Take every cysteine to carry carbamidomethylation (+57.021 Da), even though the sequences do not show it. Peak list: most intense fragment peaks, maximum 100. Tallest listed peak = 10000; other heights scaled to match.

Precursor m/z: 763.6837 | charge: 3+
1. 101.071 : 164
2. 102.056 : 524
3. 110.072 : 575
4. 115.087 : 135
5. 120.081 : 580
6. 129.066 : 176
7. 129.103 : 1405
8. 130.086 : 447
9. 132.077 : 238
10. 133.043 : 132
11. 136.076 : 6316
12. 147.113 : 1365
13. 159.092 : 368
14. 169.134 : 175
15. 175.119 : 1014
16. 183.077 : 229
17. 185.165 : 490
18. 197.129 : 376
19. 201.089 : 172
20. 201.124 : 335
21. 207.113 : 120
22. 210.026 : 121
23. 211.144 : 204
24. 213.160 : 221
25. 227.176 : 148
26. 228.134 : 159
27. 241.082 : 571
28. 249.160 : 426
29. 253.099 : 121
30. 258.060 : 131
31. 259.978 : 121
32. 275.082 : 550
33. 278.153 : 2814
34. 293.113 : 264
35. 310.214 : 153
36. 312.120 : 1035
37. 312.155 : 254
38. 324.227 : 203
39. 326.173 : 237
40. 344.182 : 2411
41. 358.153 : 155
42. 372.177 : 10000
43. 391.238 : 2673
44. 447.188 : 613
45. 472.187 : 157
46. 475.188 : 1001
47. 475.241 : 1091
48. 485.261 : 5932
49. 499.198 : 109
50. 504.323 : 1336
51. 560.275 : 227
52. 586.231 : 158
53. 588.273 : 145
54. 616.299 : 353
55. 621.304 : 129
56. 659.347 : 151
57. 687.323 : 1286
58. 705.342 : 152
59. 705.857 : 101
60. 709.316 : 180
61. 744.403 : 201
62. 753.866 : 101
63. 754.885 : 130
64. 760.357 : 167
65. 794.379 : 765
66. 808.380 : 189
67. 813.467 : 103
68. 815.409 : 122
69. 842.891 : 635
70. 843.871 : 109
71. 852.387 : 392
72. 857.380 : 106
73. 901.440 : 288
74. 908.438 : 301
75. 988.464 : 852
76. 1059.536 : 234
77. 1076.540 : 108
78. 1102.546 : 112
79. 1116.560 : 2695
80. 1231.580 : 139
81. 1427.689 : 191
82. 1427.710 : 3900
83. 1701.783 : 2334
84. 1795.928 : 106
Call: (-17.03)-QAEYINCPVDGPFKPDHYR (prob. 99%)
Modifications: cyclisation to pyroglutamate on the N-terminus; Elemental formula: C103H145N27O31S; Theoretical neutral mass: 2288.0321 Da; Explained intensity: 40%; Source protein: Adenosylhomocysteinase (Tb11.01.1350, Q383X0); Observed mass: 2288.029 Da; Residues whose order the peaks leave open: Q1-A2, P8-V9, P12-F13, P15-D16, H17-Y18
Interpreted peaks: 101.071 immonium Q | 102.056 immonium E | 110.072 immonium H | 120.081 immonium F | 133.043 immonium C(cam) | 136.076 immonium Y | 175.119 y1 | 183.077 b2 | 312.120 b3 | 312.155 internal-PVD | 447.188 a4 | 472.187 internal-CPVD | 475.188 b4 | 475.241 y3 | 560.275 a5 | 588.273 b5 | 616.299 y10++ | 687.323 y5 | 794.379 y13++ | 815.409 y6 | 842.891 y14-NH3++ | 1059.536 y8 | 1116.560 y9 | 1231.580 y10 | 1427.710 y12 | 1701.783 y14

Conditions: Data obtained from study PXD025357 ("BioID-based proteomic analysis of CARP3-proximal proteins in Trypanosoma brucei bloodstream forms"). Organism of origin: Trypanosoma brucei. Experimental condition: material: cells; time: bloodstream form. The peptides result from digestion with trypsin. Data were collected on Q Exactive. Note that fragments of known charge are reported as if singly charged.